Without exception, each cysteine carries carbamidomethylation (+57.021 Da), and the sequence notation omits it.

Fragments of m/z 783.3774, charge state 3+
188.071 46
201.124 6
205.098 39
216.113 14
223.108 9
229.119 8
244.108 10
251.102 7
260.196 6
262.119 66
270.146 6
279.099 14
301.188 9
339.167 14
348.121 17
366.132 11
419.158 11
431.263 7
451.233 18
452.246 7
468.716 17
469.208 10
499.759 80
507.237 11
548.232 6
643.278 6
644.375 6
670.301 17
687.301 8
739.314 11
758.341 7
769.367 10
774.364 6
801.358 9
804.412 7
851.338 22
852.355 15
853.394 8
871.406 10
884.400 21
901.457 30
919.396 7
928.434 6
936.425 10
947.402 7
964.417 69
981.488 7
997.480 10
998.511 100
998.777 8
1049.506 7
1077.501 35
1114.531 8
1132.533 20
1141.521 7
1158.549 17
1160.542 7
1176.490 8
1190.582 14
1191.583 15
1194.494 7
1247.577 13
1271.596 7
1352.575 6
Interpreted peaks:
  998.51 y_9
  499.76 y_9^2
  964.42 b_8
  1077.50 b_9
  901.46 y_8
  851.34 b_7
  451.23 y_8^2
  1158.55 y_10
  1191.58 b_10 13C
  1190.58 b_10
  936.43 a_8
  223.11 a_2
  431.26 y_4
  981.49 y_9-17
  947.40 b_8-17
  1049.51 y_18^2
  804.41 y_7
  1141.52 y_10-17
  251.10 b_2
  260.20 y_2
  644.38 y_6
Peptide: YSAYHDNIILCPPCNVGNIK
ID confidence: very strong, 99%
Lower-ranked matches: none
Modified residues: only the fixed ones | Elemental formula: C103H158N28O31S2 | Backbone bonds with an ion: 11 of 19 | Neutral mass: 2347.110 Da | Order not shown by the fragments: Y1-S2, A3-N7, N15-V16, G17-N18, I19-K20
Likely interfering peptide: DKDVNDSNTISYIDVYSMNR [z=3] - y_4 507.24, y_5 670.30, b_6 687.30, y_6 769.37, y_7 884.40, y_8 997.48, y_9 1160.54, y_10 1247.58

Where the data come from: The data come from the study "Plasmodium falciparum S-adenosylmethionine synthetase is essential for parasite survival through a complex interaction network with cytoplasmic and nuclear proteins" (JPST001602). Sample details: organism: Plasmodium falciparum; strain: NF54; extract: streptavidin pull-down of biotinylated proteins; method: nanoLC-MS/MS Orbitrap Exploris 480 DDA positive mode. Peptides were produced with trypsin as the protease. Acquired with HCD fragmentation.